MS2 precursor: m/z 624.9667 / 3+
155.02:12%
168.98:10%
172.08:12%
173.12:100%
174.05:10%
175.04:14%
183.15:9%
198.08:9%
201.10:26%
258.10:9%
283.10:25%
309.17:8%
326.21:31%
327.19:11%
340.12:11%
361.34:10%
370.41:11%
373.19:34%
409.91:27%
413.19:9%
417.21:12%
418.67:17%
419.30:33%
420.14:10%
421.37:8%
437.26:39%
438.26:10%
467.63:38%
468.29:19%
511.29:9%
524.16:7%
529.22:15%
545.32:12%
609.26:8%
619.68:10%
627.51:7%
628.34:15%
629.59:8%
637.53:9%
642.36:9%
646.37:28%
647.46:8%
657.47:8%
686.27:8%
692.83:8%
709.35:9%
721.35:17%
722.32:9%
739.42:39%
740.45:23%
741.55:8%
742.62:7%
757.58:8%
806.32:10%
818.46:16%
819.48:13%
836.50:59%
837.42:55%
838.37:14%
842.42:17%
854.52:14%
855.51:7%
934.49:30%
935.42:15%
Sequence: SIGSASPGPGQPPLSS(ph)PTR (medium); alternatively SIGSASPGPGQPPLS(ph)SPTR (very low)
Protein: Palmitoyltransferase ZDHHC5 (Zdhhc5, Q8VDZ4)
Location: 679-697
Explained peaks (top candidate):
155.02:12% [?]
168.98:10% [?]
172.08:12% [?]
173.12:100% [a2]
174.05:10% [?]
175.04:14% [y1]
183.15:9% [b2-H2O]
198.08:9% [?]
201.10:26% [b2]
258.10:9% [b3]
283.10:25% [?]
309.17:8% [?]
326.21:31% [?]
327.19:11% [?]
340.12:11% [?]
361.34:10% [?]
370.41:11% [?]
373.19:34% [y3]
409.91:27% [?]
413.19:9% [?]
417.21:12% [?]
418.67:17% [?]
419.30:33% [y7(2+)]
420.14:10% [?]
421.37:8% [?]
437.26:39% [?]
438.26:10% [?]
467.63:38% [y8(2+)]
468.29:19% [?]
511.29:9% [y10-H3PO4(2+)]
524.16:7% [?]
529.22:15% [y5-H3PO4]
545.32:12% [?]
609.26:8% [y5-H2O or y11(2+)]
619.68:10% [?]
627.51:7% [?]
628.34:15% [?]
629.59:8% [?]
637.53:9% [y12(2+)]
642.36:9% [y6-H3PO4]
646.37:28% [?]
647.46:8% [?]
657.47:8% [b8]
686.27:8% [?]
692.83:8% [?]
709.35:9% [?]
721.35:17% [?]
722.32:9% [?]
739.42:39% [y7-H3PO4]
740.45:23% [?]
741.55:8% [?]
742.62:7% [?]
757.58:8% [?]
806.32:10% [?]
818.46:16% [?]
819.48:13% [?]
836.50:59% [y8-H3PO4]
837.42:55% [?]
838.37:14% [?]
842.42:17% [?]
854.52:14% [?]
855.51:7% [?]
934.49:30% [y8]
935.42:15% [y8 M+1]

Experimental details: This sample is of Mus musculus origin. Mass spectrometer used: Orbitrap Fusion Lumos. Expect fragment mass errors of up to 0.5 m/z.